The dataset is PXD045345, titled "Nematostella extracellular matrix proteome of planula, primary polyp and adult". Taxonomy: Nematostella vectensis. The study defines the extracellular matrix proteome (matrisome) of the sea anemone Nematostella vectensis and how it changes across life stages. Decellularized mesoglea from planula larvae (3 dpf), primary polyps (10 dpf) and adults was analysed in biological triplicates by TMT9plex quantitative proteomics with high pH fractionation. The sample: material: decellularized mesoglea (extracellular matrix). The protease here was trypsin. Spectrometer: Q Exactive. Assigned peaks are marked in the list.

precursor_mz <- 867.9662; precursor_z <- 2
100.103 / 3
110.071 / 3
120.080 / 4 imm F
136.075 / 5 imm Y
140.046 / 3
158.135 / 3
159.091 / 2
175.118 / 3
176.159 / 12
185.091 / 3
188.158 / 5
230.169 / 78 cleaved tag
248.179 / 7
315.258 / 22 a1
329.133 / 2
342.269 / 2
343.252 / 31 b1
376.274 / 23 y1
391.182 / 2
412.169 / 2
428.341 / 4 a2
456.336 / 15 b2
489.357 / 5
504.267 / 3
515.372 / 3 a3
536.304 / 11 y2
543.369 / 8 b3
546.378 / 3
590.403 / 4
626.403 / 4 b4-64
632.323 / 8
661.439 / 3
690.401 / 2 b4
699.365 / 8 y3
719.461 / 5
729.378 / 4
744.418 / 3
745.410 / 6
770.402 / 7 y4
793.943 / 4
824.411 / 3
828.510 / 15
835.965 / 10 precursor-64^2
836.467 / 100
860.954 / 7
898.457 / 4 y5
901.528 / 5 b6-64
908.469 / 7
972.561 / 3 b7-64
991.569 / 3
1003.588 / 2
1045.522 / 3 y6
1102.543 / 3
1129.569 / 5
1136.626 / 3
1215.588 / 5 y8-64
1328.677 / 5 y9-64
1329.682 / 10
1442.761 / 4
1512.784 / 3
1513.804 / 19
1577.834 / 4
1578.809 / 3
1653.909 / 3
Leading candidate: [+229.1629]-IISM[+15.9949]FQAYC[+57.0215]K[+229.1629] (very strong, 99%)
Theoretical neutral mass: 1733.9250 Da
Mass error: -4.1 ppm
Intensity explained: 47%
Backbone bonds with an ion: 9 of 9
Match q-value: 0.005
Protein: Myosin motor domain-containing protein (NEMVEDRAFT_v1g60683, A7RUF8)
Protein positions: 66-75